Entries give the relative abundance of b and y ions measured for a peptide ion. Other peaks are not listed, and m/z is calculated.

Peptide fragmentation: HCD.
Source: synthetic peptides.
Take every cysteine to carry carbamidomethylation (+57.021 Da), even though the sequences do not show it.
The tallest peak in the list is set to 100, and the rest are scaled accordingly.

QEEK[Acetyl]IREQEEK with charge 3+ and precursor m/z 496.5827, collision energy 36
147.1128 90 y1+
258.1085 13 b2+
276.1554 60 y2+
387.1510 8 b3+
405.1980 9 y3+
409.7038 70 y6++
413.7245 7 b6++
466.2458 100 y7++
478.2458 9 b7++
551.2986 75 y8++
615.8199 70 y9++
671.3177 38 b10++
680.3412 25 y10++
818.4003 11 y6+
826.4418 27 b6+
931.4843 10 y7+
955.4843 35 b7+
1083.5430 1 b8+
1101.5898 5 y8+

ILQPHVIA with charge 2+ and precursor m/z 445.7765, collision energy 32
203.1390 19 y2+
227.1754 51 b2+
295.1765 14 b5++
302.2074 3 y3+
344.7107 5 b6++
355.2340 11 b3+
401.2527 3 b7++
439.2664 68 y4+
536.3191 100 y5+
589.3456 22 b5+
664.3777 16 y6+
688.4141 24 b6+
777.4617 17 y7+

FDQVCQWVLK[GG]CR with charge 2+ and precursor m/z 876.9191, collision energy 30
175.1190 10 y1+
263.1026 13 b2+
335.1496 32 y2+
391.1612 67 b3+
490.2296 18 b4+
577.2875 41 y3+
632.3079 4 y8++
650.2603 5 b5+
690.3716 69 y4+
745.8714 3 y10++
778.3188 6 b6+
789.4399 54 y5+
964.3982 8 b7+
975.5193 75 y6+
1063.4666 6 b8+
1103.5779 45 y7+
1176.5507 4 b9+
1263.6085 100 y8+
1362.6769 26 y9+
1490.7355 3 y10+

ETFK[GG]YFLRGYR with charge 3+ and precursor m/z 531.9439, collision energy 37
175.1190 14 y1+
231.0975 2 b2+
276.1561 3 y4++
332.6981 6 y5++
338.1823 1 y2+
395.2037 9 y3+
406.2323 22 y6++
487.7640 100 y7++
600.3140 4 b8++
608.8329 30 y8++
682.3671 33 y9++
732.8909 8 y10++
811.4573 1 y6+
974.5207 2 y7+

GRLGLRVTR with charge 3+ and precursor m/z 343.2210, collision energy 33
175.1190 98 y1+
188.1212 2 y3++
214.1299 25 b2+
266.1717 4 y4++
276.1666 42 y2+
322.7137 6 y5++
327.2139 43 b3+
351.2245 55 y6++
375.2350 60 y3+
376.7481 4 b7++
384.2354 62 b4+
407.7665 100 y7++
427.2720 9 b8++
497.3195 25 b5+

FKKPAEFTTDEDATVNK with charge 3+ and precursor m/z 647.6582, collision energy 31
147.1128 19 y1+
261.1557 47 y2+
276.1707 24 b2+
351.2027 3 b6++
360.2242 18 y3+
404.2656 6 b3+
424.7369 9 b7++
446.2064 3 y8++
461.2718 28 y4+
475.2607 9 b8++
496.7302 3 y9++
525.7845 2 b9++
532.3090 25 y5+
547.2540 3 y10++
572.3555 2 b5+
583.2980 9 b10++
620.7882 2 y11++
647.3359 100 y6+
647.8193 41 b11++
701.3981 17 b6+
705.3328 5 b12++
740.8514 2 b13++
769.3545 3 y14++
776.3785 28 y7+
791.3752 2 b14++
833.4020 7 y15++
848.4665 9 b7+
891.4054 40 y8+
949.5142 5 b8+
992.4531 34 y9+
1093.5007 12 y10+
1165.5887 2 b10+
1240.5692 3 y11+

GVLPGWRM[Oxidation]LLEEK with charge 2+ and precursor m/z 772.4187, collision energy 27
147.1128 25 y1+
157.0972 12 b2+
270.1812 19 b3+
276.1554 31 y2+
518.2820 6 y4+
637.8317 100 y10++
694.3738 25 y11++
1139.6394 6 b10+
1268.6820 19 b11+
1274.6561 38 y10+
1397.7246 12 b12+

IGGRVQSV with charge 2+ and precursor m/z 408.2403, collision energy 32
118.0863 5 y1+
171.1128 3 b2+
205.1183 7 y2+
384.2354 4 b4+
483.3038 2 b5+
611.3624 9 b6+
645.3679 12 y6+
698.3944 3 b7+
702.3893 100 y7+

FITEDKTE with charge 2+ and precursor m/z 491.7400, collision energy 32
148.0604 6 y1+
249.1081 6 y2+
261.1598 25 b2+
361.6638 2 y6++
362.2074 2 b3+
377.2031 16 y3+
418.2058 2 y7++
491.2500 4 b4+
492.2300 36 y4+
621.2726 15 y5+
722.3203 100 y6+
835.4044 8 y7+

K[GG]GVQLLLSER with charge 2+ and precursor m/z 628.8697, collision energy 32
175.1190 25 y1+
300.1666 21 b2+
304.1616 8 y2+
391.1936 49 y3+
399.2350 52 b3+
504.2776 55 y4+
527.2936 12 b4+
617.3617 70 y5+
640.3777 13 b5+
730.4457 69 y6+
753.4617 13 b6+
858.5043 100 y7+
866.5458 11 b7+
957.5728 57 y8+
1014.5942 79 y9+